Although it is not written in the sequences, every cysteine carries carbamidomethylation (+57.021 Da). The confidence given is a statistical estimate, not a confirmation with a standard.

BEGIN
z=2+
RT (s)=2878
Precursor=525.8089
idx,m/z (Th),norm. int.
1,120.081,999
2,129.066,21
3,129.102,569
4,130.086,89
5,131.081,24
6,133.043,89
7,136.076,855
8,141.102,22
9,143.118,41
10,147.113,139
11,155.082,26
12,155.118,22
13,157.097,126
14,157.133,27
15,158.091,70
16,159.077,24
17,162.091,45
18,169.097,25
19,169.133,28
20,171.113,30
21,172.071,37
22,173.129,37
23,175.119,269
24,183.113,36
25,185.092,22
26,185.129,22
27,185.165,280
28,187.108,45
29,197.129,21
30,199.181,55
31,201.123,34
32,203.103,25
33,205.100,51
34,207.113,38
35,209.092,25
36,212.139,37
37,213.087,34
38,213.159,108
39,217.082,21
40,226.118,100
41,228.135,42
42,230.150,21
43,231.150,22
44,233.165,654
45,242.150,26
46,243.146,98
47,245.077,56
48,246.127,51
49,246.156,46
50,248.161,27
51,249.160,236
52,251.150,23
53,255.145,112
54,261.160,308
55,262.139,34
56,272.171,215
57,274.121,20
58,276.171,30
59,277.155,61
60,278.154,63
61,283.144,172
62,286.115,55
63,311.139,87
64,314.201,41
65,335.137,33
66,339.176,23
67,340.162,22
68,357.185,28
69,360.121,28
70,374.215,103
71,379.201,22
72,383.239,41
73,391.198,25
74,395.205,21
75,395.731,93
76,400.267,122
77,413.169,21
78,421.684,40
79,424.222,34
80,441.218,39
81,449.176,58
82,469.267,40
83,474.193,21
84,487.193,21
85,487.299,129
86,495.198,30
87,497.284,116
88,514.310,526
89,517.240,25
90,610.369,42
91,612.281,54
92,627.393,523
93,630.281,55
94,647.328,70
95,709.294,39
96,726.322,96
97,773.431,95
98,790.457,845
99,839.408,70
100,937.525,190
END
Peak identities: 147.11 y1 +K; 424.22 y3 +YN; 514.31 b4; 627.39 b5 +I; 314.20 b5 2+; 790.46 b6 +Y; 395.73 b6 2+; 129.10 y1-H2O; 130.09 y1-NH3; 243.15 y2-H2O; 183.11 b2-NH3; 497.28 b4-NH3; 610.37 b5-NH3; 773.43 b6-NH3; 391.20 int(IYN); 136.08 immonium Y
Top hit: KAWKIYNK [very low, 30%]
Measured neutral mass: 1049.603 Da
Looks chimeric with: VLINGNYMK [z=2] - 213.16 b2; 441.22 y3; 612.28 y5; 726.32 y6; 839.41 y7

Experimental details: The proteins had been digested by trypsin. MS/MS acquired on Q Exactive.